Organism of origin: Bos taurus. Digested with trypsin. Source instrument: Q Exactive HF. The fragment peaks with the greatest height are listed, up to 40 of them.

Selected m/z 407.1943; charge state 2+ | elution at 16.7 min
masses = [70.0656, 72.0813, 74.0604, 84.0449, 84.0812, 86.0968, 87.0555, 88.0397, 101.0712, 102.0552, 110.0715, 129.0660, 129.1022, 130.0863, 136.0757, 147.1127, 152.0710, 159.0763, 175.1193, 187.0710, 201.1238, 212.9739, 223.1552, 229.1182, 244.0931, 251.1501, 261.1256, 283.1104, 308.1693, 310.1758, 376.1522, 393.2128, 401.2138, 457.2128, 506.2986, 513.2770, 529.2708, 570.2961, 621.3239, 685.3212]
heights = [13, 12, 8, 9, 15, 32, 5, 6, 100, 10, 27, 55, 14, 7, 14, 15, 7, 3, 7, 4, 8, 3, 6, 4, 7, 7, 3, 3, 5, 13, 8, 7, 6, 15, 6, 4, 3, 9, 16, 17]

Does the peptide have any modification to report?
The answer is yes: oxidation on M5.

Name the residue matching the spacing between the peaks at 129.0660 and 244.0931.
The residue matching the gap of 115.0271 is aspartate (D), residue mass 115.0269.

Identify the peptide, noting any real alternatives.
1. GADIM[+15.9949]YK (high)

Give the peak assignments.
101.0712 → a2
129.0660 → b2
86.0968 → immonium L/I
685.3212 → y5
621.3239 → y5-CH4SO
457.2128 → y3
84.0812 → immonium K-NH3
147.1127 → y1
129.1022 → y1-H2O
136.0757 → immonium Y
310.1758 → y2
570.2961 → y4
201.1238 → int DI-CO
376.1522 → int DIM[+15.9949]
244.0931 → b3
130.0863 → y1-NH3
393.2128 → y3-CH4SO
88.0397 → immonium D
506.2986 → y4-CH4SO
229.1182 → int DI
187.0710 → int AD
159.0763 → int AD-CO
261.1256 → int IM[+15.9949]

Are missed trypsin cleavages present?
None were missed.

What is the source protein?
ADP/ATP translocase 3 (SLC25A6, P32007), residues 246 to 252 (shared; other genes: 2).